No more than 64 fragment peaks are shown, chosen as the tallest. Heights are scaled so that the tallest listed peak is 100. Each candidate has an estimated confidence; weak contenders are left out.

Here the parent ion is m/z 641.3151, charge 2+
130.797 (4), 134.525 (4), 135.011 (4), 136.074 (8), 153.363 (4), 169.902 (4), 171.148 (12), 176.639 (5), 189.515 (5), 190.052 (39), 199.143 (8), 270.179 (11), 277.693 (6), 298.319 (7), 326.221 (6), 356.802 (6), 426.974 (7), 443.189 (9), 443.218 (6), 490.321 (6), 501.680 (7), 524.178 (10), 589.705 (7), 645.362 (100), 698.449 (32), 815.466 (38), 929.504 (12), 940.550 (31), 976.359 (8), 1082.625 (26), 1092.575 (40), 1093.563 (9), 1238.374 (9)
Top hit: (ac)-M(ox)YNGIGLQTAR
Confidence: 0.99
Elemental formula: C54H88N16O18S
Mass error: -2.1 ppm
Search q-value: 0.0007
Stretches of unproven order: G6-R11
Assigned peaks: 645.36 is y6, 815.47 is y8 +GI, 929.50 is y9 +N, 1092.58 is y10 +Y, 190.05 is b1 +(ac)-M(ox), 524.18 is b4 +YNG, 136.07 is imm. Y

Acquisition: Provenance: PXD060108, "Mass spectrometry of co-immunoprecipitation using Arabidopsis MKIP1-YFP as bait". Sampled organism(s): Arabidopsis thaliana. Sample conditions: strain: Col-0; extract: anti-YFP co-immunoprecipitate. The proteins had been digested by trypsin. Instrument = Q Exactive. Fragment peaks have been charge-reduced to 1+ wherever their charge could be determined.